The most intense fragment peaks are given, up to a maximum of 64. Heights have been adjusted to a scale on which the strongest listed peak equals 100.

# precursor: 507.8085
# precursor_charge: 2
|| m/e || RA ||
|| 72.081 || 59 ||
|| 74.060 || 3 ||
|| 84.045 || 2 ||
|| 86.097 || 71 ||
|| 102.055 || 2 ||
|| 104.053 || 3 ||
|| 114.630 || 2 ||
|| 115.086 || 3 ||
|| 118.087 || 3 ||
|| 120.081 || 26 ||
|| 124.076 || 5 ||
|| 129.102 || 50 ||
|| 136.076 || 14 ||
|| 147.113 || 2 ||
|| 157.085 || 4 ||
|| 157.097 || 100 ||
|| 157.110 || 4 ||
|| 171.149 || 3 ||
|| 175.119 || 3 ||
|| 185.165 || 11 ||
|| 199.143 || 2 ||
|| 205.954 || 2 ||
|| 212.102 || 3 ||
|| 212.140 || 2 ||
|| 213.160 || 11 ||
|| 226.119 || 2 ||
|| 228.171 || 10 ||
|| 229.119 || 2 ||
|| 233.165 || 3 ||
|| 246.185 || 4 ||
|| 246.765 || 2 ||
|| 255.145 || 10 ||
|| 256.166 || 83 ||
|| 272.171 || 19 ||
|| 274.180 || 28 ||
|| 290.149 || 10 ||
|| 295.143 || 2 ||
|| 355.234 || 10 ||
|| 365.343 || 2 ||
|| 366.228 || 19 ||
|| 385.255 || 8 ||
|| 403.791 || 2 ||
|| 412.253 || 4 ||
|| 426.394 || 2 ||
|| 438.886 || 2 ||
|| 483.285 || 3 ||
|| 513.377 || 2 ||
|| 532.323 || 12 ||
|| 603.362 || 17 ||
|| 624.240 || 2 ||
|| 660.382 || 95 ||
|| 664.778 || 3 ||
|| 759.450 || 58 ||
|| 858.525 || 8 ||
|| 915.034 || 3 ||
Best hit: [Carbamyl]-LVVGAFIPR
Confidence in the match: 90%
Formula: C48H79N13O11
Calculated monoisotopic mass: 1013.6022 Da
Error: +0.2 ppm
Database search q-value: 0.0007
Source protein: Thyroglobulin type-1 domain-containing protein (NEMVEDRAFT_v1g107549, A7S7C2)
Location: 144-152
Taxon: Nematostella vectensis
Order not shown by the fragments: none
Explained peaks: {"y(1)": 175.12, "y(2)": 272.17, "y(3)": 385.26, "y(4)": 532.32, "y(5)": 603.36, "y(6)": 660.38, "y(7)": 759.45, "y(8)": 858.53, "b(1)": 157.10, "b(2)": 256.17, "b(3)": 355.23, "b(4)": 412.25, "y(1)-H2O": 157.11, "y(2)-NH3": 255.15, "a(1)": 129.10, "a(2)": 228.17, "internal VV-CO": 171.15, "internal VV": 199.14, "imm(V)": 72.08, "imm(L/I)": 86.10, "imm(F)": 120.08}

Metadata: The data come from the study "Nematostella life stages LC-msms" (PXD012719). Species of origin: Nematostella vectensis. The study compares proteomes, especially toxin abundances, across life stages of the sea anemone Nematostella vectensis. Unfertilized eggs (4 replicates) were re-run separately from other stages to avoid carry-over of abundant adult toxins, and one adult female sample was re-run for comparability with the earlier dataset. Proteolytic enzyme: trypsin. Recorded on Q Exactive. Fragments with a clear isotope pattern were recalculated as singly charged ions.